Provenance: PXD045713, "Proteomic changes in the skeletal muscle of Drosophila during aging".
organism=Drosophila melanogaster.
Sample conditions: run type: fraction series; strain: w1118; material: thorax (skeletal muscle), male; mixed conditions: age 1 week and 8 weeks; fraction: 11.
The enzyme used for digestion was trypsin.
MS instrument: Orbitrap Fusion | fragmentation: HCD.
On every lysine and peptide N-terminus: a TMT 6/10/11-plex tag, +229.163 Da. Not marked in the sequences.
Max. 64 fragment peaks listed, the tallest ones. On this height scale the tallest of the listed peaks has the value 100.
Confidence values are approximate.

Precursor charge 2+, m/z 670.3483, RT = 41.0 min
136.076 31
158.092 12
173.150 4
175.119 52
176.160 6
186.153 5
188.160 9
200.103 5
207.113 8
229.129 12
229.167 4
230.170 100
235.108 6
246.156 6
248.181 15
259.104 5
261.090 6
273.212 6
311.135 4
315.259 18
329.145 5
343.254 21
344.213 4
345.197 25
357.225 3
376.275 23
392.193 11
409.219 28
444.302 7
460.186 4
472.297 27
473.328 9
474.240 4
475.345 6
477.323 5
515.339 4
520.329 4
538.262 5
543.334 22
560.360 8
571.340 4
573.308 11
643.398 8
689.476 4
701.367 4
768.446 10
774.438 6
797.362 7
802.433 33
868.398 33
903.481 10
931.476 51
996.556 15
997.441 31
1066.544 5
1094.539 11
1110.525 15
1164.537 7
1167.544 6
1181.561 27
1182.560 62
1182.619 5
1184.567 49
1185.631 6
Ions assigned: 175.119 y1 +R, 246.156 y2 +A, 409.219 y3 +Y, 538.262 y4 +E, 797.362 y6 +QM, 868.398 y7 +A, 997.441 y8 +E, 343.254 b1 +L, 472.297 b2 +E, 543.334 b3 +A, 802.433 b5 +QM, 931.476 b6 +E, 1094.539 b7 +Y, 158.092 y1-NH3, 229.129 y2-NH3, 392.193 y3-NH3, 315.259 a1, 444.302 a2, 515.339 a3, 774.438 a5, 903.481 a6, 1066.544 a7, 200.103 internal AQ, 207.113 internal YA-CO, 235.108 internal YA, 261.090 internal ME, 311.135 internal EAQ-H2O, 329.145 internal EAQ, 460.186 internal EAQM, 136.076 Imm-Y, 230.170 intact tag
Interpretation: LEAQMEYAR
Confidence: confident, 99%
Mods: only the fixed ones | Formula: C55[13C]4H95N14[15N]O18S | Calculated monoisotopic mass: 1338.6805 Da | Precursor mass error: +1.2 ppm | Explained intensity: 60% | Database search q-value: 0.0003 | Measured neutral mass: 1338.682 Da
Further peaks fit a co-eluting peptide: DEVFTGSK, charge 2, m/z 670.88; its peaks: 376.275 y1, 474.240 b2, 520.329 y3, 573.308 b3, 768.446 y5, 996.556 y7